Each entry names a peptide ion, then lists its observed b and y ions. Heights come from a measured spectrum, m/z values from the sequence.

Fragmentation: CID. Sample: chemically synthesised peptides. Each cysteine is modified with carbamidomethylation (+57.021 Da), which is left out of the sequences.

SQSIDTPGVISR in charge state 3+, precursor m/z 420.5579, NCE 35
BEGIN PEAKS
(175.119,99) [y1]
(188.121,124) [y3++]
(216.098,583) [b2]
(237.655,106) [y4++]
(262.151,252) [y2]
(266.166,11) [y5++]
(303.130,44) [b3]
(314.692,109) [y6++]
(365.216,20) [y7++]
(375.235,999) [y3]
(422.730,4) [y8++]
(474.303,98) [y4]
(479.272,21) [y9++]
(522.788,155) [y10++]
(531.241,507) [b5]
(531.325,507) [y5]
(586.817,4) [y11++]
(628.378,15) [y6]
(632.289,8) [b6]
(729.341,2) [b7]
(729.425,2) [y7]
(786.363,3) [b8]
(885.431,2) [b9]
(957.536,2) [y9]
(998.515,4) [b10]
END PEAKS

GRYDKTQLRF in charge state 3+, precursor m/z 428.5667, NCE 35
BEGIN PEAKS
(166.086,35) [y1]
(189.100,1) [b3++]
(214.130,72) [b2]
(246.614,3) [b4++]
(282.169,41) [y4++]
(310.661,41) [b5++]
(322.187,108) [y2]
(332.692,263) [y5++]
(361.185,273) [b6++]
(377.193,42) [b3]
(396.740,182) [y6++]
(435.271,623) [y3]
(454.253,25) [y7++]
(481.756,28) [b8++]
(492.220,524) [b4]
(535.785,154) [y8++]
(559.807,34) [b9++]
(563.330,674) [y4]
(613.836,3) [y9++]
(620.315,999) [b5]
(664.378,290) [y5]
(721.363,6) [b6]
(792.473,5) [y6]
(907.500,2) [y7]
(962.505,1) [b8]
END PEAKS

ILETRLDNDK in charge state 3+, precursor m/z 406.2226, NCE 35
BEGIN PEAKS
(147.113,3) [y1]
(227.175,84) [b2]
(246.108,1) [y4++]
(262.140,1) [y2]
(302.650,1) [y5++]
(307.187,4) [b5++]
(356.218,6) [b3]
(363.729,1) [b6++]
(376.183,7) [y3]
(380.701,2) [y6++]
(421.243,2) [b7++]
(431.225,72) [y7++]
(457.266,1) [b4]
(478.264,3) [b8++]
(491.210,2) [y4]
(495.746,999) [y8++]
(535.777,6) [b9++]
(604.294,3) [y5]
(613.367,1) [b5]
(726.451,1) [b6]
(841.478,1) [b7]
(861.442,1) [y7]
(955.521,1) [b8]
END PEAKS

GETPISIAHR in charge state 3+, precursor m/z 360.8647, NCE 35
BEGIN PEAKS
(156.593,17) [y2++]
(175.119,24) [y1]
(187.071,119) [b2]
(192.111,34) [y3++]
(248.653,26) [y4++]
(288.119,49) [b3]
(292.169,26) [y5++]
(312.178,55) [y2]
(348.711,999) [y6++]
(383.215,104) [y3]
(385.172,4) [b4]
(397.238,570) [y7++]
(447.761,851) [y8++]
(496.299,28) [y4]
(498.256,12) [b5]
(512.283,3) [y9++]
(583.331,29) [y5]
(585.288,3) [b6]
(696.415,2) [y6]
(698.372,1) [b7]
(769.409,1) [b8]
(793.468,2) [y7]
END PEAKS

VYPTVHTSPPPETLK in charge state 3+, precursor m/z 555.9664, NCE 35
BEGIN PEAKS
(181.126,1) [y3++]
(260.197,2) [y2]
(263.139,77) [b2]
(294.174,1) [y5++]
(342.700,3) [y6++]
(349.187,2) [b6++]
(360.192,2) [b3]
(361.245,2) [y3]
(391.226,16) [y7++]
(434.742,3) [y8++]
(443.227,10) [b8++]
(461.239,13) [b4]
(485.266,5) [y9++]
(491.753,3) [b9++]
(560.308,1) [b5]
(587.340,1) [y5]
(603.330,4) [y11++]
(653.327,2) [b12++]
(653.854,9) [y12++]
(684.393,22) [y6]
(697.367,9) [b6]
(702.380,999) [y13++]
(760.393,2) [b14++]
(781.445,12) [y7]
(783.912,17) [y14++]
(798.414,4) [b7]
(868.477,3) [y8]
(885.446,12) [b8]
(969.525,1) [y9]
(982.499,1) [b9]
(1106.584,1) [y10]
(1406.695,1) [b13]
END PEAKS

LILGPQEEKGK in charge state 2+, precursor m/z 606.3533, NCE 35
BEGIN PEAKS
(204.134,29) [y2]
(227.175,160) [b2]
(295.661,21) [y5++]
(332.229,52) [y3]
(340.259,49) [b3]
(397.281,29) [b4]
(408.217,83) [y7++]
(436.727,81) [y8++]
(461.272,49) [y4]
(493.269,999) [y9++]
(494.334,28) [b5]
(549.811,61) [y10++]
(590.314,39) [y5]
(622.392,15) [b6]
(718.373,13) [y6]
(751.435,25) [b7]
(815.426,202) [y7]
(872.447,490) [y8]
(880.477,42) [b8]
(985.531,359) [y9]
(1008.572,29) [b9]
(1065.594,21) [b10]
(1098.615,1) [y10]
END PEAKS

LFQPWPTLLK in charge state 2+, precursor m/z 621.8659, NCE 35
BEGIN PEAKS
(260.197,23) [y2]
(261.160,102) [b2]
(286.194,1) [y5++]
(373.281,7) [y3]
(379.234,16) [y6++]
(389.218,235) [b3]
(427.760,12) [y7++]
(474.329,15) [y4]
(486.271,9) [b4]
(571.381,135) [y5]
(672.350,38) [b5]
(757.461,28) [y6]
(769.403,3) [b6]
(854.513,999) [y7]
(870.451,4) [b7]
(982.572,54) [y8]
(983.535,63) [b8]
(1096.619,22) [b9]
(1129.641,2) [y9]
END PEAKS

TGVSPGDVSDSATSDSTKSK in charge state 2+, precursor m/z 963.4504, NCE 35
BEGIN PEAKS
(345.177,30) [b4]
(362.240,15) [y3]
(442.230,5) [b5]
(463.287,17) [y4]
(499.251,31) [b6]
(506.251,3) [y10++]
(550.320,123) [y5]
(563.765,4) [y11++]
(607.281,5) [y12++]
(614.278,64) [b7]
(656.815,32) [y13++]
(665.346,41) [y6]
(713.346,82) [b8]
(714.328,96) [y14++]
(742.839,51) [y15++]
(752.378,98) [y7]
(791.366,999) [y16++]
(800.378,27) [b9]
(834.882,653) [y17++]
(846.882,2) [b18++]
(853.426,123) [y8]
(884.416,56) [y18++]
(890.398,11) [b19++]
(915.405,131) [b10]
(924.463,69) [y9]
(1002.437,12) [b11]
(1011.495,341) [y10]
(1073.475,15) [b12]
(1126.522,96) [y11]
(1174.522,16) [b13]
(1213.554,332) [y12]
(1261.554,11) [b14]
(1312.623,279) [y13]
(1376.581,71) [b15]
(1427.650,33) [y14]
(1463.613,6) [b16]
(1484.671,38) [y15]
(1564.661,29) [b17]
(1581.724,239) [y16]
(1668.756,27) [y17]
(1692.756,23) [b18]
(1779.788,1) [b19]
(1824.846,1) [y19]
END PEAKS

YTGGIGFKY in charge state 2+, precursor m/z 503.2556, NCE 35
BEGIN PEAKS
(182.081,110) [y1]
(265.118,294) [b2]
(310.176,176) [y2]
(314.179,2) [y5++]
(322.140,8) [b3]
(371.200,2) [y7++]
(379.161,33) [b4]
(412.719,27) [b8++]
(421.724,15) [y8++]
(457.245,45) [y3]
(492.245,159) [b5]
(514.266,287) [y4]
(549.267,19) [b6]
(627.350,47) [y5]
(684.372,61) [y6]
(696.335,106) [b7]
(741.393,999) [y7]
(824.430,265) [b8]
(842.441,116) [y8]
END PEAKS

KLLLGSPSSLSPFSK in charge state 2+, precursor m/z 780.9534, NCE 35
BEGIN PEAKS
(234.145,32) [y2]
(242.186,22) [b2]
(355.234,89) [b7++]
(355.270,89) [b3]
(381.213,36) [y3]
(383.211,5) [y7++]
(442.266,20) [b9++]
(468.354,203) [b4]
(475.253,28) [y9++]
(478.266,338) [y4]
(518.769,9) [y10++]
(525.376,83) [b5]
(542.324,5) [b11++]
(547.280,36) [y11++]
(565.298,184) [y5]
(590.850,17) [b12++]
(603.822,20) [y12++]
(612.408,244) [b6]
(660.364,44) [y13++]
(664.385,7) [b13++]
(678.382,41) [y6]
(707.901,20) [b14++]
(709.461,15) [b7]
(765.414,86) [y7]
(796.493,23) [b8]
(852.446,46) [y8]
(883.525,26) [b9]
(949.499,831) [y9]
(996.609,132) [b10]
(1036.531,308) [y10]
(1083.641,373) [b11]
(1093.552,999) [y11]
(1180.694,10) [b12]
(1206.636,443) [y12]
(1319.721,296) [y13]
(1327.762,82) [b13]
(1414.794,63) [b14]
(1432.805,118) [y14]
END PEAKS

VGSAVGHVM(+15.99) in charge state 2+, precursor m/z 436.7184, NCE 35
BEGIN PEAKS
(157.097,116) [b2]
(166.053,201) [y1]
(230.105,3) [y4++]
(244.129,92) [b3]
(265.122,120) [y2]
(279.639,83) [y5++]
(315.157,213) [y6++]
(315.166,213) [b4]
(354.195,16) [b8++]
(358.673,290) [y7++]
(387.184,130) [y8++]
(402.181,98) [y3]
(414.235,448) [b5]
(459.202,999) [y4]
(471.256,16) [b6]
(558.270,697) [y5]
(608.315,73) [b7]
(629.308,211) [y6]
(707.383,183) [b8]
(716.340,356) [y7]
(773.361,235) [y8]
END PEAKS

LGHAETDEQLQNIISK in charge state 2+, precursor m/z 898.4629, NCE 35
BEGIN PEAKS
(308.172,61) [b3]
(347.229,106) [y3]
(379.209,73) [b4]
(460.313,51) [y4]
(472.282,41) [y8++]
(491.217,28) [b9++]
(508.251,119) [b5]
(536.803,25) [y9++]
(547.759,16) [b10++]
(574.356,147) [y5]
(594.317,14) [y10++]
(609.299,86) [b6]
(611.789,61) [b11++]
(668.810,67) [b12++]
(702.414,189) [y6]
(709.362,20) [y12++]
(724.326,153) [b7]
(725.352,224) [b13++]
(744.881,54) [y13++]
(813.410,999) [y14++]
(815.499,220) [y7]
(825.410,166) [b15++]
(841.921,132) [y15++]
(853.369,200) [b8]
(943.557,158) [y8]
(981.427,164) [b9]
(1072.600,220) [y9]
(1094.511,221) [b10]
(1187.627,171) [y10]
(1222.570,186) [b11]
(1288.674,383) [y11]
(1336.613,85) [b12]
(1417.717,272) [y12]
(1449.697,249) [b13]
(1488.754,230) [y13]
(1562.781,215) [b14]
(1649.813,33) [b15]
END PEAKS

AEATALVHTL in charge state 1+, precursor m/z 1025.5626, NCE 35
BEGIN PEAKS
(370.208,212) [y3]
(373.172,5) [b4]
(444.209,29) [b5]
(469.277,74) [y4]
(557.293,116) [b6]
(582.361,57) [y5]
(653.398,36) [y6]
(656.361,176) [b7]
(754.446,54) [y7]
(793.420,639) [b8]
(825.483,157) [y8]
(894.468,999) [b9]
(954.525,6) [y9]
END PEAKS

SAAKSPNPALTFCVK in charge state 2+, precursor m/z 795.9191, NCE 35
BEGIN PEAKS
(230.114,6) [b3]
(246.181,8) [y2]
(358.208,89) [b4]
(377.198,2) [b8++]
(406.212,34) [y3]
(412.717,4) [b9++]
(445.241,211) [b5]
(468.255,11) [y8++]
(469.259,8) [b10++]
(519.783,8) [b11++]
(525.276,10) [y9++]
(542.293,15) [b6]
(553.280,72) [y4]
(573.802,11) [y10++]
(593.317,11) [b12++]
(617.318,45) [y11++]
(654.328,168) [y5]
(656.336,64) [b7]
(673.332,21) [b13++]
(681.366,201) [y12++]
(716.884,175) [y13++]
(722.866,39) [b14++]
(752.403,159) [y14++]
(753.389,23) [b8]
(767.412,96) [y6]
(824.426,30) [b9]
(838.449,16) [y7]
(935.502,217) [y8]
(937.510,92) [b10]
(1038.558,41) [b11]
(1049.545,41) [y9]
(1146.598,999) [y10]
(1185.626,33) [b12]
(1233.630,656) [y11]
(1345.657,27) [b13]
(1361.725,16) [y12]
(1432.762,4) [y13]
(1444.725,51) [b14]
END PEAKS